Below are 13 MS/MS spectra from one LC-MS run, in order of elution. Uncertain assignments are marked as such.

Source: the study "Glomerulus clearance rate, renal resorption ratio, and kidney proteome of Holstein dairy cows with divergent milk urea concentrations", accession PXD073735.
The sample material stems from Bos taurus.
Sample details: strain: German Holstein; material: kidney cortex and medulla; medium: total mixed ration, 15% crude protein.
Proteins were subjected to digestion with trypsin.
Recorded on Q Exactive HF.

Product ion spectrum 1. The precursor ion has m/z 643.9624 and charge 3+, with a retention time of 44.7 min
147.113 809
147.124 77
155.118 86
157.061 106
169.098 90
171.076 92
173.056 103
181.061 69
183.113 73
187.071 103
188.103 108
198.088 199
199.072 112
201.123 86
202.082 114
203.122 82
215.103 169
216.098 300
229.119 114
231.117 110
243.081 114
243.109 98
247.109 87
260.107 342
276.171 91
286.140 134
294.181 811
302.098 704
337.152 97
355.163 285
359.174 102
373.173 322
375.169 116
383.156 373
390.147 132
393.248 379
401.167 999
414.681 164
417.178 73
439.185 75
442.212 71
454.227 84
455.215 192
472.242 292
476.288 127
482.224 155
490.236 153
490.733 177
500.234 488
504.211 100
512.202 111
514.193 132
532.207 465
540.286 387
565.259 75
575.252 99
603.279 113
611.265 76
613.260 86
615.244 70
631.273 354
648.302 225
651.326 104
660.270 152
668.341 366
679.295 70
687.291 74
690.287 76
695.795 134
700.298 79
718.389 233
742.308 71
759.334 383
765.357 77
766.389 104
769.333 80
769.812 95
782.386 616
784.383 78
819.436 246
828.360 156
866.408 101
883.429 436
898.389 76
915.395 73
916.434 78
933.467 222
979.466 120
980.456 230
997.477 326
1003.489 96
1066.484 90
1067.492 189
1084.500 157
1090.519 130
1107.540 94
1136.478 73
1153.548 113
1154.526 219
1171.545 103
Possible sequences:
* VN(deam)GEVMQSSNTNQM(ox)VFK - 98%
Molecular formula: C79H128N22O30S2
Mass error: +2.4 ppm
Intensity explained: 74%
Source protein: Oxaloacetate tautomerase FAHD2A, mitochondrial (FAHD2A, F1MLX0)
Peak annotations:
147.113: y1
294.181: y2
393.248: y3
540.286: y4
668.341: y5
782.386: y6
883.429: y7
997.477: y8
1084.500: y9
1171.545: y10
765.357: y13(2+)
215.103: b2
401.167: b4
500.234: b5
631.273: b6
759.334: b7
276.171: y2-H2O
476.288: y4-CH4SO
651.326: y5-NH3
718.389: y6-CH4SO
819.436: y7-CH4SO
866.408: y7-NH3
979.466: y8-H2O
980.456: y8-NH3
490.236: y8-H2O(2+)
490.733: y8-NH3(2+)
1066.484: y9-H2O
1067.492: y9-NH3
1107.540: y10-CH4SO
1154.526: y10-NH3
383.156: b4-H2O
482.224: b5-H2O
613.260: b6-H2O
742.308: b7-NH3
828.360: b8-H2O
915.395: b9-H2O
373.173: a4
472.242: a5
603.279: a6
173.056: internal N(deam)G
187.071: internal GE
188.103: internal QS-CO
198.088: internal QS-H2O
201.123: internal EV-CO
202.082: internal SN
203.122: internal VM-CO
216.098: internal QS
229.119: internal EV
231.117: internal VM
243.109: internal NQ
247.109: internal M(ox)V
260.107: internal MQ
286.140: internal GEV
302.098: internal N(deam)GE
359.174: internal VMQ
375.169: internal QM(ox)V
390.147: internal NQM(ox)
417.178: internal GEVM

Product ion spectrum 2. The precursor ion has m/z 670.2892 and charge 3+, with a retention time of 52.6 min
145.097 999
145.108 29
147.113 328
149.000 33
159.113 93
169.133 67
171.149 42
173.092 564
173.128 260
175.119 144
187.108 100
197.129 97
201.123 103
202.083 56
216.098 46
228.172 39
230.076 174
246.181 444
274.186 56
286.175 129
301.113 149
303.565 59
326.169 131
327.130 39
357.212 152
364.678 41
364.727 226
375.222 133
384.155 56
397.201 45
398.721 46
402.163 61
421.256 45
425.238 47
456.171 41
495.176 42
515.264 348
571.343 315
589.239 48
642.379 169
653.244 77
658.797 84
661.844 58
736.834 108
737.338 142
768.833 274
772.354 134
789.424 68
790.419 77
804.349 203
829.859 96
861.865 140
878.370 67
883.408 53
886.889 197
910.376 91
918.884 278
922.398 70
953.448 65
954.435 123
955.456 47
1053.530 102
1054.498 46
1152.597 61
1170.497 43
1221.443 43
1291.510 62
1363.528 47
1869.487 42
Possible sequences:
* TANDAGYFDNEM(ox)APVEVK with a sodium ion in place of a proton (+21.982 Da) (unlocalised) - 90%
Source protein: 3-ketoacyl-CoA thiolase, mitochondrial (ACAA2, Q3T0R7)
Peak annotations:
147.113: y1
246.181: y2
375.222: y3
571.343: y5
286.175: y5(2+)
642.379: y6
789.424: y7
658.797: y11(2+)
768.833: y13(2+)
804.349: y14(2+)
861.865: y15(2+)
918.884: y16(2+)
173.092: b2
402.163: b4
228.172: y2-H2O
357.212: y3-H2O
736.834: y13-CH4SO(2+)
772.354: y14-CH4SO(2+)
886.889: y16-CH4SO(2+)
910.376: y16-NH3(2+)
384.155: b4-H2O
456.171: b5-NH3
145.097: a2
169.133: internal PV-CO
197.129: internal PV
202.083: internal ND-CO
230.076: internal ND
301.113: internal AND
326.169: internal PVE
425.238: internal PVEV
737.338: y13-CH4SO(2+) iso1

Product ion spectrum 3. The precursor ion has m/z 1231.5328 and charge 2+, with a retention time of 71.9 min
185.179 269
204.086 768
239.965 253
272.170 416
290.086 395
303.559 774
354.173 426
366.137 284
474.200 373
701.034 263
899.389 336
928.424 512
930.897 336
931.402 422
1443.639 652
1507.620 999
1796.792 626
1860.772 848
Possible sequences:
* GTWEQPGGAAPM(ox)GYDFW(diox)YQPR - 35%
Peak annotations:
272.170: y2
928.424: y6
1507.620: y11
1860.772: y16
930.897: y16(2+)
474.200: b4
1796.792: y16-CH4SO
354.173: internal PGGAA
931.402: y16(2+) iso1

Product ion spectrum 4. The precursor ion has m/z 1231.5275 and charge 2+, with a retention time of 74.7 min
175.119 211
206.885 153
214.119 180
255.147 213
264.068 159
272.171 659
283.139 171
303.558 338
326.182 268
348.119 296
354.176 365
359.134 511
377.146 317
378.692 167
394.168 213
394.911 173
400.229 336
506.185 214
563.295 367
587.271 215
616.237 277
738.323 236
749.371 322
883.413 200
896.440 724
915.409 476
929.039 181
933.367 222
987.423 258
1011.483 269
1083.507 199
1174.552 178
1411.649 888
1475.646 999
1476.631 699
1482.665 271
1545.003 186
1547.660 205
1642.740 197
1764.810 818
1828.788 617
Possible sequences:
* GTW(diox)EQPGGAAPM(ox)GYDFWYQPR - 85%
Molecular formula: C112H148N28O34S
Mass error: -1.2 ppm
Intensity explained: 65%
Source protein: Methanethiol oxidase (SELENBP1, Q2KJ32)
Peak annotations:
175.119: y1
272.171: y2
400.229: y3
563.295: y4
749.371: y5
896.440: y6
1011.483: y7
1475.646: y11
738.323: y11(2+)
1828.788: y16
377.146: b3
506.185: b4
987.423: b10
255.147: y2-NH3
1411.649: y11-CH4SO
1764.810: y16-CH4SO
359.134: b3-H2O
616.237: b5-H2O
283.139: internal QPG
348.119: internal W(diox)E
354.176: internal PGGAA

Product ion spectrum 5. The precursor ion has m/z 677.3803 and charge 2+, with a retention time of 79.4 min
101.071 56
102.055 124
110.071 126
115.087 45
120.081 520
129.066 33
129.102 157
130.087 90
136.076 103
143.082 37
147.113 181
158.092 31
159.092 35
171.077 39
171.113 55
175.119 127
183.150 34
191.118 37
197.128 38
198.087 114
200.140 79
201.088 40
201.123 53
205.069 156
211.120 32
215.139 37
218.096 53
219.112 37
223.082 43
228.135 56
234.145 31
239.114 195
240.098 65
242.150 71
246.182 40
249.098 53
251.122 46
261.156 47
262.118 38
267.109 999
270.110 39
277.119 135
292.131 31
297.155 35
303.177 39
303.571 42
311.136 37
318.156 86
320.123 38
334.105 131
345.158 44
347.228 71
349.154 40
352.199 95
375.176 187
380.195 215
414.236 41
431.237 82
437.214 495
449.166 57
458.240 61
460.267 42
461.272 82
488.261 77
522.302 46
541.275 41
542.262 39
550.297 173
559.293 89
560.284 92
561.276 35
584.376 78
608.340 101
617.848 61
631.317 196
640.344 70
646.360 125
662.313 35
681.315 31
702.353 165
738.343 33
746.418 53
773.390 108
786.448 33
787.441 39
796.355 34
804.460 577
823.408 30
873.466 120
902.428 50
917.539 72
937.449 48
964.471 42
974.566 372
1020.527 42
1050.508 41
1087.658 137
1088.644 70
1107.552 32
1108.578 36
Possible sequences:
* (fo)-THLGLPVFNTVK - 90%
Molecular formula: C63H100N16O17
Mass error: +0.6 ppm
Intensity explained: 55%
Source protein: Succinate--CoA ligase [ADP/GDP-forming] subunit alpha, mitochondrial (SUCLG1, Q58DR8)
Peak annotations:
147.113: y1
246.182: y2
347.228: y3
461.272: y4
608.340: y5
804.460: y7
917.539: y8
974.566: y9
1087.658: y10
267.109: b2
380.195: b3
437.214: b4
550.297: b5
746.418: b7
1108.578: b10
129.102: y1-H2O
130.087: y1-NH3
786.448: y7-H2O
787.441: y7-NH3
249.098: b2-H2O
102.055: a1
239.114: a2
352.199: a3
522.302: a5
171.113: internal LG
197.128: internal PV
201.123: internal TV
262.118: internal FN
458.240: internal PVFN
110.071: imm(H)
120.081: imm(F)

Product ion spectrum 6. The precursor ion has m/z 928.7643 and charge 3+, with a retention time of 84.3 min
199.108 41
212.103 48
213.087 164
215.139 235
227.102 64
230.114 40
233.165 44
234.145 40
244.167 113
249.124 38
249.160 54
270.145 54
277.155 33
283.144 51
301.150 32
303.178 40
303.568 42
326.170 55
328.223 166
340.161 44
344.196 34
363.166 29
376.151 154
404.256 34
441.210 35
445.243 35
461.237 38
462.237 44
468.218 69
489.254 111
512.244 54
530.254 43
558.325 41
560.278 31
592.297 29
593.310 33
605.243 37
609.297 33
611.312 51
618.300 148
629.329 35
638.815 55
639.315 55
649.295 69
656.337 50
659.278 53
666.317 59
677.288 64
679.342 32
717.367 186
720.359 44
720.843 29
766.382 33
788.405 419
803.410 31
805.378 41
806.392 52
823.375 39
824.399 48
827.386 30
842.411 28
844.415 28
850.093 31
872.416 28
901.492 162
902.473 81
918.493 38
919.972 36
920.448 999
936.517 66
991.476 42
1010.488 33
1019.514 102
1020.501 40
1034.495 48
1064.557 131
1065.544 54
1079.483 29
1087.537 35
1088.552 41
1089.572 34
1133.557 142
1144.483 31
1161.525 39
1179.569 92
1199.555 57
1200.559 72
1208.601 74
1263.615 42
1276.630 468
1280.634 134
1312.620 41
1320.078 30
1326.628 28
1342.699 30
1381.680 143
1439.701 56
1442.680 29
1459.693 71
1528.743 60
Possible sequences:
* STVSLTC(pam)M(ox)VTSFYPDYIAVEWQR via the M+1 peak - 90%
Molecular formula: C125H187N29O39S2
Intensity explained: 31%
Source protein: Ig-like domain-containing protein (A0A3Q1M3L6)
Peak annotations:
303.178: y2
489.254: y3
618.300: y4
717.367: y5
788.405: y6
901.492: y7
1064.557: y8
1179.569: y9
1276.630: y10
638.815: y10(2+)
1439.701: y11
720.359: y11(2+)
270.145: b3-H2O
991.476: b9-H2O
1133.557: b11-CH4SO
1326.628: b12-H2O
376.151: internal YPD
639.315: y10(2+) iso1

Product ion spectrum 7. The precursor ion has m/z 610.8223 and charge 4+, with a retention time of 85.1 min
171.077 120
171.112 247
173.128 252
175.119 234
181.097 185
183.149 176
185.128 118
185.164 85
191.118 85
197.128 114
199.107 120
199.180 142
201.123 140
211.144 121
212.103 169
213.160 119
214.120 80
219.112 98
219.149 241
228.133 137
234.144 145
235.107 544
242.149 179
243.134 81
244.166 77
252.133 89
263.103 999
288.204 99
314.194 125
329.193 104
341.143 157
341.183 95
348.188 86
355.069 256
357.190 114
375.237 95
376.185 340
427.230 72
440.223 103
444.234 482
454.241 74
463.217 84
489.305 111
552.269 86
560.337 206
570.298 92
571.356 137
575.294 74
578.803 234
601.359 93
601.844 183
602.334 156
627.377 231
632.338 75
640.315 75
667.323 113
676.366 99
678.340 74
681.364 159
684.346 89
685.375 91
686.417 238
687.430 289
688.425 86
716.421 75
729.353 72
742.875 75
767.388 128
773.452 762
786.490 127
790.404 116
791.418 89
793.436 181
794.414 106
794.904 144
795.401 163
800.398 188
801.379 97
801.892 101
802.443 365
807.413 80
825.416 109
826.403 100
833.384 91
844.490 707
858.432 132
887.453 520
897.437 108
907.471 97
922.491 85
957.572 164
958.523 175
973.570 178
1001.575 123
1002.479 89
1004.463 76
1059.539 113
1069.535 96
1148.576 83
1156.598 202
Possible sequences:
* GLWGLVNNAGISTPTAPNEWLTK via the M+1 peak - 85%
Molecular formula: C111H171N29O33
Intensity explained: 14%
Source protein: Retinol dehydrogenase 16 (all-trans) (RDH16, A0A3Q1N166)
Peak annotations:
676.366: y5
790.404: y6
887.453: y7
444.234: y7(2+)
1059.539: y9
1156.598: y10
578.803: y10(2+)
171.112: b2
357.190: b3
570.298: y10-NH3(2+)
329.193: a3

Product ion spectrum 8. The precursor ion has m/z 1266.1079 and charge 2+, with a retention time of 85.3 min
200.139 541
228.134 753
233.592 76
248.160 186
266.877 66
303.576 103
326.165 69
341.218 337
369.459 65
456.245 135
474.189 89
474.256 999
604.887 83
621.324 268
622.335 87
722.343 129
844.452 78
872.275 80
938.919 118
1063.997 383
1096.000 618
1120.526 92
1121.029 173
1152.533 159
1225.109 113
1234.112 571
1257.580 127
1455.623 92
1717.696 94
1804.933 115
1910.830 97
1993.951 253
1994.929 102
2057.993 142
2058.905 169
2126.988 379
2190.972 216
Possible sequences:
* NIIPFDQM(ox)TIEDLNEVFPETK with a sodium ion in place of a proton (+21.982 Da); the site is not settled - 40%
Peak annotations:
248.160: y2
474.256: y4
621.324: y5
2190.972: y18
1096.000: y18(2+)
1152.533: y19(2+)
228.134: b2
341.218: b3
722.343: b6
1455.623: b12
456.245: y4-H2O
2126.988: y18-CH4SO
1063.997: y18-CH4SO(2+)
1993.951: b17-CH4SO
200.139: a2
1257.580: precursor-NH3(2+)

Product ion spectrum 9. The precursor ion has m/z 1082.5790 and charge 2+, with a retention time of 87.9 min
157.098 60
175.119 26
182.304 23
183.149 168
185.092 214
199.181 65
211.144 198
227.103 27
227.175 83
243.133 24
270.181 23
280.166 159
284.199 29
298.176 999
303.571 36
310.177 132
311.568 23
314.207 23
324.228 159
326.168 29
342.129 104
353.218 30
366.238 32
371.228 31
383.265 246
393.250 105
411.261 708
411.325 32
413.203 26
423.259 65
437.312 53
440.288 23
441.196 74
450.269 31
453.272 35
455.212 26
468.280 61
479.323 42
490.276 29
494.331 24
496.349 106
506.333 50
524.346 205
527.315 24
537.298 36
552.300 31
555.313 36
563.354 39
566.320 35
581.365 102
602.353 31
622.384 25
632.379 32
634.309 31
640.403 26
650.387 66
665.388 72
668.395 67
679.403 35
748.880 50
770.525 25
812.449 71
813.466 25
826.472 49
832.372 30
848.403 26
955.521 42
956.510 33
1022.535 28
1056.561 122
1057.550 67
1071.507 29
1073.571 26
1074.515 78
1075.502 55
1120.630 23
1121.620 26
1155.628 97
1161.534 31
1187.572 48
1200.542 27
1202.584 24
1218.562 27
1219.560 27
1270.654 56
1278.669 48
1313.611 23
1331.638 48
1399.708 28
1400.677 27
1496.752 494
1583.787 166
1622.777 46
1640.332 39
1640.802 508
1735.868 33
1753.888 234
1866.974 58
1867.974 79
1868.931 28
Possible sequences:
* SPIILGSPEDVTEFLE(me)IYK - 55%
* SPIILGSPEDVTE(me)FLEIYK - 35%
The peaks do not settle the modification site.
Peak annotations for the first candidate:
310.177: y2
423.259: y3
566.320: y4
679.403: y5
826.472: y6
955.521: y7
1056.561: y8
1155.628: y9
1270.654: y10
1399.708: y11
1496.752: y12
748.880: y12(2+)
1583.787: y13
1640.802: y14
1753.888: y15
1866.974: y16
185.092: b2
298.176: b3
411.261: b4
524.346: b5
581.365: b6
668.395: b7
1735.868: y15-H2O
280.166: b3-H2O
393.250: b4-H2O
506.333: b5-H2O
563.354: b6-H2O
650.387: b7-H2O
157.098: a2
270.181: a3
383.265: a4
496.349: a5
640.403: a7
1073.571: precursor-H2O(2+)
183.149: internal PI-CO
199.181: internal II-CO
211.144: internal PI
227.103: internal PE
227.175: internal II
284.199: internal ILG
324.228: internal PII
342.129: internal PED
371.228: internal ILGS
437.312: internal PIIL
441.196: internal PEDV
494.331: internal PIILG
1867.974: y16 iso1

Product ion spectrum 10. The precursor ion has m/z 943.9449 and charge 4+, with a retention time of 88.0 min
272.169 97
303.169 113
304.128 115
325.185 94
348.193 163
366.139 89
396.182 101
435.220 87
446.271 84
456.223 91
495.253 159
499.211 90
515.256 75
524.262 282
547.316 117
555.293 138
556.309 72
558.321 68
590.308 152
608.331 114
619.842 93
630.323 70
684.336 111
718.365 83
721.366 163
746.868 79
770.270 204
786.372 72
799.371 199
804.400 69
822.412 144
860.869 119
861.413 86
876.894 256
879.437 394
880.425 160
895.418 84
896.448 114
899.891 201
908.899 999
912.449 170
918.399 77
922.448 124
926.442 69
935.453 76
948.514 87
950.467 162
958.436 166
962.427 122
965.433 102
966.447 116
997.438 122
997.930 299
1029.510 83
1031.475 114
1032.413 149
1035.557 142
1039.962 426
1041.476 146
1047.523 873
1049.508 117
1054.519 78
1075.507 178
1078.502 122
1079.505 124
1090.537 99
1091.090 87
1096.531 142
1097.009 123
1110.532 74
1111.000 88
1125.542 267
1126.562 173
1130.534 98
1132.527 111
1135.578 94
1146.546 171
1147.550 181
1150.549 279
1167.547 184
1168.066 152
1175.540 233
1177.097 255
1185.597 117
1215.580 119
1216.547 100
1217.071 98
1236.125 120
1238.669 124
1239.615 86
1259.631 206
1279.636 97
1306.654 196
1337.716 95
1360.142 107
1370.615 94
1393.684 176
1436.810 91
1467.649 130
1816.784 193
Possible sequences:
* ALYPLMNVEDLYGTLYVPHDGTM(ox)DPAGTC(pam)TSLAR via the M+1 peak - 85%
Molecular formula: C165H255N41O54S3
Intensity explained: 42%
Source protein: Sarcosine dehydrogenase (SARDH, E1BB28)
Peak annotations:
446.271: y4
547.316: y5
721.366: y6
822.412: y7
879.437: y8
950.467: y9
1047.523: y10
524.262: y10(2+)
1467.649: y14
1816.784: y17
908.899: y17(2+)
958.436: y18(2+)
1039.962: y19(2+)
1175.540: y22(2+)
348.193: b3
558.321: b5
1146.546: b10
1259.631: b11
804.400: y7-H2O
861.413: y8-H2O
1029.510: y10-H2O
515.256: y10-H2O(2+)
876.894: y17-CH4SO(2+)
899.891: y17-H2O(2+)
435.220: internal LYGT
456.223: internal PLMN
555.293: internal PLMNV
684.336: internal PLMNVE
1147.550: b10 iso1

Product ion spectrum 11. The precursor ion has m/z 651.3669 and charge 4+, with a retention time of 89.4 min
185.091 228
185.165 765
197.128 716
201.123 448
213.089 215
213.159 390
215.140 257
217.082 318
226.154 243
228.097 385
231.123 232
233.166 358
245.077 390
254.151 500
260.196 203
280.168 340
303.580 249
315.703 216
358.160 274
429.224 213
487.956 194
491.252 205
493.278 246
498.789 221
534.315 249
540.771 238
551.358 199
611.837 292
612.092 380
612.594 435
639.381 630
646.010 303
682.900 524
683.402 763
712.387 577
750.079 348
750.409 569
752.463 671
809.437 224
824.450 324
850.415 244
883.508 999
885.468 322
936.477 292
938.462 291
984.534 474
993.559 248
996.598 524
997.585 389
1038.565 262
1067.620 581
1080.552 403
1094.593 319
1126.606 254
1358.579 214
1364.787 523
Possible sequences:
* VGPVLSVSHGM(ox)GVPSIAIMLHELIK via the M+2 peak - 85%
* VGPVLSVSH(ox)GMGVPSIAIMLHELIK via the M+2 peak - 5%
The peaks do not settle the modification site.
Molecular formula: C117H198N30O32S2
Intensity explained: 46%
Source protein: Uridine phosphorylase (UPP1, F1N0Y0)
Peak annotations for the first candidate:
260.196: y2
639.381: y5
752.463: y6
883.508: y7
996.598: y8
498.789: y8(2+)
1067.620: y9
534.315: y9(2+)
1364.787: y12
682.900: y12(2+)
712.387: y20(3+)
750.079: y21(3+)
611.837: y23(4+)
254.151: b3
1080.552: b11
540.771: b11(2+)
226.154: a3
493.278: internal LHEL
612.092: y23(4+) iso1
683.402: y12(2+) iso1
750.409: y21(3+) iso1

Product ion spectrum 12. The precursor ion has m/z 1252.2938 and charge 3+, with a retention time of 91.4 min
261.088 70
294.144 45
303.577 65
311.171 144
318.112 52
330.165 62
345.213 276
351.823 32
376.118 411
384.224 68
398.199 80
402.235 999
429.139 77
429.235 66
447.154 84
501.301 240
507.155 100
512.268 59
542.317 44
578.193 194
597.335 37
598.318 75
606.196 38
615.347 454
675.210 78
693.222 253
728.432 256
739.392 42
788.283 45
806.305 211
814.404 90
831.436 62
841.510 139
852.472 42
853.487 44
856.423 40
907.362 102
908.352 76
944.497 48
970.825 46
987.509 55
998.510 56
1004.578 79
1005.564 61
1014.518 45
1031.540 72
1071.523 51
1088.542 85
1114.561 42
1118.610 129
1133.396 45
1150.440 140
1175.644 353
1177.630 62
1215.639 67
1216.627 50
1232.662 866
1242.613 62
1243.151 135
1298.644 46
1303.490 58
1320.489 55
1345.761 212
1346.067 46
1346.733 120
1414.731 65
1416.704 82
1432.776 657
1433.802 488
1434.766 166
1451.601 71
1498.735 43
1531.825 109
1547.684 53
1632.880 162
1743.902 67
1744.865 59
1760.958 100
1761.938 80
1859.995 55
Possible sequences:
* DMEMADITNESTIISELVQTVSLGGNYLLNVGPTK via the M+2 peak - 98%
Molecular formula: C161H266N40O58S2
Intensity explained: 72%
Source protein: Tissue alpha-L-fucosidase (FUCA1, Q2KIM0)
Peak annotations:
345.213: y3
402.235: y4
501.301: y5
615.347: y6
728.432: y7
841.510: y8
1004.578: y9
1118.610: y10
1175.644: y11
1232.662: y12
1345.761: y13
1432.776: y14
1531.825: y15
1632.880: y16
1760.958: y17
1859.995: y18
376.118: b3
507.155: b4
578.193: b5
693.222: b6
806.305: b7
907.362: b8
1150.440: b10
1451.601: b13
384.224: y4-H2O
597.335: y6-H2O
598.318: y6-NH3
1215.639: y12-NH3
1743.902: y17-NH3
1414.731: y27-H2O(2+)
1744.865: y33-H2O(2+)
675.210: b6-H2O
788.283: b7-H2O
1133.396: b10-NH3
1320.489: b12-H2O
1547.684: b14-NH3
261.088: internal ME
318.112: internal MAD
330.165: internal DIT
429.235: internal SELV
447.154: internal EMAD

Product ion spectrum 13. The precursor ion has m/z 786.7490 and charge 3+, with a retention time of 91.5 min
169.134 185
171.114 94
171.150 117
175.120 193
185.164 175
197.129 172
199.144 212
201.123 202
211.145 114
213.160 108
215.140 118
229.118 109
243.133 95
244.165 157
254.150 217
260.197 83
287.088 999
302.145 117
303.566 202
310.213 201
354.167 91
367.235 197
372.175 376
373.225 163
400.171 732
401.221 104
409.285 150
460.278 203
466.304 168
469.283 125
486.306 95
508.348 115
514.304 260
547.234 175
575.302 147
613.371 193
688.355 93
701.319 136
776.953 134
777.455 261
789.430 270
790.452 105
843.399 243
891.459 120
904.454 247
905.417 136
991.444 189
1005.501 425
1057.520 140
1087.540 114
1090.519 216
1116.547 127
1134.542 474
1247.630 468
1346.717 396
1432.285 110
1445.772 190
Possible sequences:
* (fo)-EEIFGPVLVVLETDTLDEAIK - 90%
Molecular formula: C107H172N22O37
Mass error: -0.1 ppm
Intensity explained: 65%
Source protein: Methylmalonate-semialdehyde/malonate-semialdehyde dehydrogenase [acylating], mitochondrial (ALDH6A1, Q07536)
Peak annotations:
260.197: y2
460.278: y4
575.302: y5
789.430: y7
904.454: y8
1005.501: y9
1134.542: y10
1247.630: y11
1346.717: y12
1445.772: y13
287.088: b2
400.171: b3
547.234: b4
701.319: b6
1116.547: y10-H2O
372.175: a3
169.134: internal PV-CO
171.150: internal VV-CO
185.164: internal VL-CO
197.129: internal PV
199.144: internal VV
201.123: internal LD-CO
213.160: internal VL
215.140: internal TL
229.118: internal LD
243.133: internal EI
254.150: internal GPV
310.213: internal PVL
367.235: internal GPVL
508.348: internal PVLVV